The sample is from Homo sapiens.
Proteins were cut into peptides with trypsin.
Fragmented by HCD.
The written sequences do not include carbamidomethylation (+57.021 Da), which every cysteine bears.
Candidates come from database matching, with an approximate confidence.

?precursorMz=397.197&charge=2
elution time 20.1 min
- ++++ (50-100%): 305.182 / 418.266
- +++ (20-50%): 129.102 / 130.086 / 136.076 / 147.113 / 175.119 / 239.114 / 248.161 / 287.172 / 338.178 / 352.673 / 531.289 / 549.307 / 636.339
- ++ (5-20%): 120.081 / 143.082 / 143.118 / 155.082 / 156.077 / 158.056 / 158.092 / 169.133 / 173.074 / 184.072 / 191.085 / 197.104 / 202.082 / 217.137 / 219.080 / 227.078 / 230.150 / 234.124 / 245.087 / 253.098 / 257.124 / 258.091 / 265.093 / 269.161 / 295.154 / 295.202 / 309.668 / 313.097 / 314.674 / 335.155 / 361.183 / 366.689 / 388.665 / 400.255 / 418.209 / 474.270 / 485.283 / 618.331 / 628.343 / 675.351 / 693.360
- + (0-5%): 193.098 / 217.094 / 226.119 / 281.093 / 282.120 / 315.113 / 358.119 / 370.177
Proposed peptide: (carb)-GGSMLGTK - 0.99
Elemental formula: C31H56N10O12S
Monoisotopic mass: 792.3800 Da
Matched intensity: 58%
Bonds covered: 7 of 7
From protein: ATP-dependent 6-phosphofructokinase, liver type (PFKL, P17858)
Residues: 462-469
Organism: Homo sapiens
Precursor neutral mass: 792.379 Da
Identified fragments: y1 = 147.113 | y2 = 248.161 | y3 = 305.182 | y4 = 418.266 | y5 = 549.307 | y6 = 636.339 | y7 = 693.360 | b2 = 158.056 | b3 = 245.087 | y1-H2O = 129.102 | y1-NH3 = 130.086 | y2-H2O = 230.150 | y3-H2O = 287.172 | y4-H2O = 400.255 | y6-H2O = 618.331 | y6-H2O++ = 309.668 | y7-H2O = 675.351 | y7-H2O++ = 338.178 | b3-H2O = 227.078 | b4-H2O = 358.119 | a3 = 217.094 | SM-CO internal = 191.085 | SM internal = 219.080